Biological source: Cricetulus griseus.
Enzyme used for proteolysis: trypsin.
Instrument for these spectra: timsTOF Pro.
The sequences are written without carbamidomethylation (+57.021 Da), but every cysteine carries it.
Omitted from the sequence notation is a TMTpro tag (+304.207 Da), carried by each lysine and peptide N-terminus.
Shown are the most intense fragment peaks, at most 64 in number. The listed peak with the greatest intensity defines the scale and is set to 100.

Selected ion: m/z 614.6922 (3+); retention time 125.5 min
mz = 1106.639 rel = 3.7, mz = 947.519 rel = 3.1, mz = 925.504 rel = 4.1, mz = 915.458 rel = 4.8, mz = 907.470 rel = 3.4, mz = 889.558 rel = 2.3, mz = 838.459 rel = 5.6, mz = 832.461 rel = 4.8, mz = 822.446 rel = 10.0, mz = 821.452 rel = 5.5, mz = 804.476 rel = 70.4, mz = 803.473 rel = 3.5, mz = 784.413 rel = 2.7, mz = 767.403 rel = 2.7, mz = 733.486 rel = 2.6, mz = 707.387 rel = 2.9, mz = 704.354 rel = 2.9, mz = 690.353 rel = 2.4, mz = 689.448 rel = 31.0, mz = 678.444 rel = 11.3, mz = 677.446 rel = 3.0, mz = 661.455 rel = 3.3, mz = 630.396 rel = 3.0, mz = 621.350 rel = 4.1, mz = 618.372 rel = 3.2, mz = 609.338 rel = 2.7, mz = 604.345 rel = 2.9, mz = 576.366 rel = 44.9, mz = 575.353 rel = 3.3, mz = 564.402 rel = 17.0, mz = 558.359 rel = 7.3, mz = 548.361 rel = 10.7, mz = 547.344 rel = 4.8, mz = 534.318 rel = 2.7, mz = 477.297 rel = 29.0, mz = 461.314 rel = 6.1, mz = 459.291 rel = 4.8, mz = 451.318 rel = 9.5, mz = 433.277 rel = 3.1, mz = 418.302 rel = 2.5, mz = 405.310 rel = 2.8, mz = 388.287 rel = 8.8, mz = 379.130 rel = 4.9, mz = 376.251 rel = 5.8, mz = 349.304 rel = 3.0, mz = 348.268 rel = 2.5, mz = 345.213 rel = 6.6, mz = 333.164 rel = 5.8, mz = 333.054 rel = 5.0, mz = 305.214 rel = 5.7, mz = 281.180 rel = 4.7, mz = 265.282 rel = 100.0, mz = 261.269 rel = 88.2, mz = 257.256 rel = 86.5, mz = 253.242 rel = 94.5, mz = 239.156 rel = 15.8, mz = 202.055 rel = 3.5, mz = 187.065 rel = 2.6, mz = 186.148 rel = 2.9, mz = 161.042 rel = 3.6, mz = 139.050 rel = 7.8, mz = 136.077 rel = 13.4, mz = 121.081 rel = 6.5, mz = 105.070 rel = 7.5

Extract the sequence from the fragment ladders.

The precursor ion (m/z 614.6922, charge 3+) has a neutral mass of 1841.055 Da.

Stepping through the y ions from the C-terminus, beginning from water plus a proton (19.018):
y2 564.402: +545.384 = maybe K(+304.21) + L/I; order not shown
y3 678.444: +114.042 = N
y5 925.504: +247.060 = maybe C(+57.02) + S; order not shown
From: last y ion; to: whole peptide (MH+); difference: 916.56 = a stretch that the mass alone does not identify

b ions, from the N-terminus, starting at a proton (1.007):
b1 376.251: +375.244 = A with the terminal +304.21
b2 477.297: +101.046 = T
b3 576.366: +99.069 = V
b4 689.448: +113.082 = L/I
b5 804.476: +115.028 = D

The complement of y 925.504 lies 113.09 from b 804.476: L/I

What the steps support is ATVLDL[247.060]N[545.384]; they leave the rest open. Any L could be I.

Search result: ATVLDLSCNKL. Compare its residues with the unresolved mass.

Gap 247.060 -> SC(+57.02) (247.063)
Gap 545.384 -> K(+304.21)L (545.386)
Whole peptide: calculated 1841.058 Da, measured 1841.055.

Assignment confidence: very high
Annotation:
305.214: whole tag
376.251: b1
459.291: b2-H2O
477.297: b2
558.359: b3-H2O
564.402: y2
576.366: b3
661.455: a4
678.444: y3
689.448: b4
804.476: b5
821.452: y4-NH3
925.504: y5